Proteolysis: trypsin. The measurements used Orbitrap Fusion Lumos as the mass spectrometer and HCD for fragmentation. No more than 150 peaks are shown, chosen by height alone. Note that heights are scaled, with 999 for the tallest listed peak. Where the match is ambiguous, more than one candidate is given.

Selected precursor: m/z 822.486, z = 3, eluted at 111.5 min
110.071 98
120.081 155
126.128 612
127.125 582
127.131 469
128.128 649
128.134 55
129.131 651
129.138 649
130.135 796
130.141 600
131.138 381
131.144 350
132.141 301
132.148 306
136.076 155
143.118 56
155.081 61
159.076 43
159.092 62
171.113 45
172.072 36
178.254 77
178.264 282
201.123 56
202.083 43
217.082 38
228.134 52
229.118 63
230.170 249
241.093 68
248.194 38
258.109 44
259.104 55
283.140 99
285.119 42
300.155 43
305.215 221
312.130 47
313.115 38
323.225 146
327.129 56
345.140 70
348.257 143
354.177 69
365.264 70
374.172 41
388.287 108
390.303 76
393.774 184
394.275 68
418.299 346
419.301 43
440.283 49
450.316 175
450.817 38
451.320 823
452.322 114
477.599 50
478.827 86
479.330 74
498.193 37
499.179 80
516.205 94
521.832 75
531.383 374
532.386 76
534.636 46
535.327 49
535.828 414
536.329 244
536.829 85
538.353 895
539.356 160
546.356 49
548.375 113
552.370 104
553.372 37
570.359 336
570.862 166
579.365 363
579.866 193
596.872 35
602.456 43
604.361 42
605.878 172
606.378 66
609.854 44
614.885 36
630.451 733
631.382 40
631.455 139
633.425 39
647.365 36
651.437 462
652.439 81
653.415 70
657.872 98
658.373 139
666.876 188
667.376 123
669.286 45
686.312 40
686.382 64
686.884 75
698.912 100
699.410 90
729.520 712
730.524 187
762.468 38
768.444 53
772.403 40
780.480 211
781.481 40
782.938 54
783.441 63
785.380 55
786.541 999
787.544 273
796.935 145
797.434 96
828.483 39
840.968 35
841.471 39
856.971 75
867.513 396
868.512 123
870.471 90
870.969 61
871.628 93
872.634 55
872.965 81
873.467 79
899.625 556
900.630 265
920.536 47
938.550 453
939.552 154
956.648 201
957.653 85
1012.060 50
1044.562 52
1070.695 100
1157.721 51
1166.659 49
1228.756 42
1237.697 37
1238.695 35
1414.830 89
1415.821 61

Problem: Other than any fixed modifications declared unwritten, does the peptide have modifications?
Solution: Yes. To report: a TMTpro tag on the N-terminus and a TMTpro tag on K19.

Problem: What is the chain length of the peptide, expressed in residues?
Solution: Its length is 19 residues.

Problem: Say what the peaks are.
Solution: {"126.128": "tag reporter", "127.125": "tag reporter", "127.131": "tag reporter", "128.128": "tag reporter", "128.134": "tag reporter", "129.131": "tag reporter", "129.138": "tag reporter", "130.135": "tag reporter", "130.141": "tag reporter", "131.138": "tag reporter", "131.144": "tag reporter", "132.141": "tag reporter", "132.148": "tag reporter", "143.118": "internal GI-CO", "159.076": "internal SA", "171.113": "internal GI", "172.072": "internal GN", "201.123": "internal LS", "202.083": "internal NS", "217.082": "internal SE", "228.134": "internal GIG", "229.118": "internal DI", "241.093": "internal GNS-H2O", "258.109": "internal AAD", "259.104": "internal GNS", "300.155": "internal ADI", "305.215": "whole tag", "345.140": "internal SAAD", "390.303": "a1", "418.299": "b1", "419.301": "b1 M+1", "451.320": "y1", "452.322": "y1 M+1", "531.383": "b2", "532.386": "b2 M+1", "538.353": "y2", "539.356": "y2 M+1", "602.456": "a3", "630.451": "b3", "631.455": "b3 M+1", "633.425": "y3-H2O", "651.437": "y3", "652.439": "y3 M+1", "729.520": "b4", "730.524": "b4 M+1", "762.468": "y4-H2O", "780.480": "y4", "781.481": "y4 M+1", "786.541": "b5", "787.544": "b5 M+1", "867.513": "y5", "868.512": "y5 M+1", "871.628": "a6", "872.634": "a6 M+1", "899.625": "b6", "900.630": "b6 M+1", "920.536": "y6-H2O", "938.550": "y6", "939.552": "y6 M+1", "956.648": "b7", "957.653": "b7 M+1", "1070.695": "b8", "1157.721": "b9", "1166.659": "y8", "1228.756": "b10", "1237.697": "y9", "1238.695": "y9 M+1", "1414.830": "b12"}

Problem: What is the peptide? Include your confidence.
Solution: [TMTpro]-ILVVGIGNSAADIASELSK[TMTpro]
ID confidence: very high, 99%

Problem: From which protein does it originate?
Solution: Dimethylaniline monooxygenase [N-oxide-forming] 2 (Fmo2, Q8K2I3), residues 187 to 205.

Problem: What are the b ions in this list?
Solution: b1, b2, b3, b4, b5, b6, b7, b8, b9, b10 and b12.

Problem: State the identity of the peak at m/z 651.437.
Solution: The identity of the m/z 651.437 peak is y3: the last 3 residues (LSK), charge 1+.